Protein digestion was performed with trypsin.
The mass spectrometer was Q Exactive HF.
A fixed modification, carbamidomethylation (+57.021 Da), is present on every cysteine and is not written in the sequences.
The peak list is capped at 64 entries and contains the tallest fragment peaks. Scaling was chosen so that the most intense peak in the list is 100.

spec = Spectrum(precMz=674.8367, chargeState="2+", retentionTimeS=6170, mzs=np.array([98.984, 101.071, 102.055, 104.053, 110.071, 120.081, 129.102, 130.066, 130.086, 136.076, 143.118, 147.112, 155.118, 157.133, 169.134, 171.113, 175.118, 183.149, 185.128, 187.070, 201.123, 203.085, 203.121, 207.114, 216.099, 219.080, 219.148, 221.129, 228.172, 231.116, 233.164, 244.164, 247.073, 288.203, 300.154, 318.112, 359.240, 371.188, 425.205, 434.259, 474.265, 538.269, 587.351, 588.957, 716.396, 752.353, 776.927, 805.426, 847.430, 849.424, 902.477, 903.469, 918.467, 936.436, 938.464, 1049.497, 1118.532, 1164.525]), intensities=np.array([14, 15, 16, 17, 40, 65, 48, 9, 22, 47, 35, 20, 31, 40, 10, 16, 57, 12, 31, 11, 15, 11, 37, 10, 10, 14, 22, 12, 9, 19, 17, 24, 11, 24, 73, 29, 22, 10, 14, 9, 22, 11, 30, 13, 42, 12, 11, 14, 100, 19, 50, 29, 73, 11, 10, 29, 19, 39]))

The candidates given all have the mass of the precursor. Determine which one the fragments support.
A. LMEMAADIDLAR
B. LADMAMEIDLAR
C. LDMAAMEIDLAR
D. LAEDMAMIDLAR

B
Matches among the b and y ions: 4 for A, 11 for B, 7 for C and 6 for D.

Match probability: 99%
Peak annotations: 847.43: y7; 300.15: b3; 918.47: y8; 175.12: y1; 716.40: y6; 157.13: a2; 1164.53: y10; 185.13: b2; 587.35: y5; 1049.50: y9; 318.11: internal-ADM; 359.24: y3; 474.27: y4; 104.05: immonium M; 102.06: immonium E